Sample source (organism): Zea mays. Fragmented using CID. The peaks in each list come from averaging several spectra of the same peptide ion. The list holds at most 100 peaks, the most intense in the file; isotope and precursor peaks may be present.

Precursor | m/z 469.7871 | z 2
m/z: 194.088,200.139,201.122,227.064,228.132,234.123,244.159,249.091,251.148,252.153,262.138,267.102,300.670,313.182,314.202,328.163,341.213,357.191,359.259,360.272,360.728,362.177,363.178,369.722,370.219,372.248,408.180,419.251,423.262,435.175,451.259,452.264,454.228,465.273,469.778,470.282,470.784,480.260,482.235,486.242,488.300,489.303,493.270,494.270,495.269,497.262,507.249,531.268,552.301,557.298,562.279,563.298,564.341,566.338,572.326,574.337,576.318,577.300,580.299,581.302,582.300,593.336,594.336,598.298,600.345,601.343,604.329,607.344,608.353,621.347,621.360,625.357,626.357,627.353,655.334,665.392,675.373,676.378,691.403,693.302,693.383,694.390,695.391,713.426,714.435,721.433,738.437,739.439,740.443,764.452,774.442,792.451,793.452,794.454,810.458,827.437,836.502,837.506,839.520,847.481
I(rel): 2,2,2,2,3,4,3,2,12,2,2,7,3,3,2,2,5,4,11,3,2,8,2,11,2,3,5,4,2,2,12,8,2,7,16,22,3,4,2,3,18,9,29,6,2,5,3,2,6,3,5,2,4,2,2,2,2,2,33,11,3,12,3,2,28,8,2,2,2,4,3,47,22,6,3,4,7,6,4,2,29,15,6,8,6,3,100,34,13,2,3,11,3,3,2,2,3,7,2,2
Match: TVLHELVK (0.99)
PTMs: none | Formula: C43H75N11O12 | Calculated monoisotopic mass: 937.5597 Da | Share of listed intensity explained: 72% | Cleavages seen: 7 of 7
What each peak is:
y3 359.259
y4 488.300
y5 625.357
y5++ 313.182
y6 738.437
y6++ 369.722
y7 837.506
b2 201.122
b3 314.202
b4 451.259
b5 580.299
b6 693.383
b7 792.451
y4-H2O 470.282
y5-H2O 607.344
b6-H2O 675.373
b7-H2O 774.442
a4 423.262
a5 552.301
a6 665.392
a7 764.452
p++ 469.778
HE-H2O internal 249.091
LH internal 251.148
HE internal 267.102
LHEL internal 493.270
LH internal isotope 252.153
y6++ isotope 370.219
b4 isotope 452.264
y4 isotope 489.303
LHEL internal isotope 494.270
LHEL internal 2nd isotope 495.269
b5 isotope 581.302
b5 2nd isotope 582.300
y5 isotope 626.357
y5 2nd isotope 627.353
b6-H2O isotope 676.378
b6 isotope 694.390
b6 2nd isotope 695.391
y6 isotope 739.439
y6 2nd isotope 740.443
b7 isotope 793.452
b7 2nd isotope 794.454